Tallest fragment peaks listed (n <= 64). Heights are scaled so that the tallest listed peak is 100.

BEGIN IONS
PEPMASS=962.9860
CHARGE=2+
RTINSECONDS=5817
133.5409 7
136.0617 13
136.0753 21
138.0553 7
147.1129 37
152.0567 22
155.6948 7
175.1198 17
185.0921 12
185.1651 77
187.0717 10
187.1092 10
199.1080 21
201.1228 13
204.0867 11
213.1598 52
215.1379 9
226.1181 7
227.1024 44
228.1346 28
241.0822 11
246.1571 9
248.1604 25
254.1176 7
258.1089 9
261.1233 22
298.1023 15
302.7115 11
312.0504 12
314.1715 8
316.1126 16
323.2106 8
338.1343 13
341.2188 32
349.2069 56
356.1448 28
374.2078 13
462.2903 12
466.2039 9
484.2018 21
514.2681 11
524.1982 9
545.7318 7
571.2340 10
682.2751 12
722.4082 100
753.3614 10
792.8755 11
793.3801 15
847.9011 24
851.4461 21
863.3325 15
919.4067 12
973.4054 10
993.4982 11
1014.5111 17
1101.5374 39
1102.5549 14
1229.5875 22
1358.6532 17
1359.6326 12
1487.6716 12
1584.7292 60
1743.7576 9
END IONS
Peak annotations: 136.0753: immonium Y; 147.1129: y1; 185.1651: a2; 187.0717: internal EG; 199.1080: internal PE-CO; 213.1598: b2; 215.1379: internal IT; 226.1181: internal QP; 227.1024: internal PE; 228.1346: internal VQ; 248.1604: y2; 258.1089: internal EGA; 261.1233: internal PY; 298.1023: internal EEG-H2O; 316.1126: internal EEG; 323.2106: b3-H2O; 338.1343: internal PEE-H2O; 341.2188: b3; 349.2069: y3; 356.1448: internal PEE; 374.2078: internal PYI; 462.2903: y4; 484.2018: internal QPEE; 571.2340: internal PEEGAS; 722.4082: y6; 792.8755: y14++; 793.3801: y14++ 13C; 847.9011: y15-H2O++; 851.4461: y7; 1014.5111: y8; 1101.5374: y9; 1229.5875: y11; 1358.6532: y12; 1487.6716: y13; 1584.7292: y14
Peptide: IVQPEEGASYEPYITTK [99%]
Modifications: none | Calculated mass: 1923.9466 Da | Error: +5.6 ppm | Backbone bonds with an ion: 13 of 16 | From protein: 10-formyltetrahydrofolate dehydrogenase (alh-3, G5ECV9) | Protein positions: 197-213

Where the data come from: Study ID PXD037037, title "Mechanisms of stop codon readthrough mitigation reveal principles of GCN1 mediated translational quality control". Species in the dataset: Caenorhabditis elegans and Homo sapiens. Peptides were generated by digestion with trypsin. Setup: Q Exactive HF, HCD.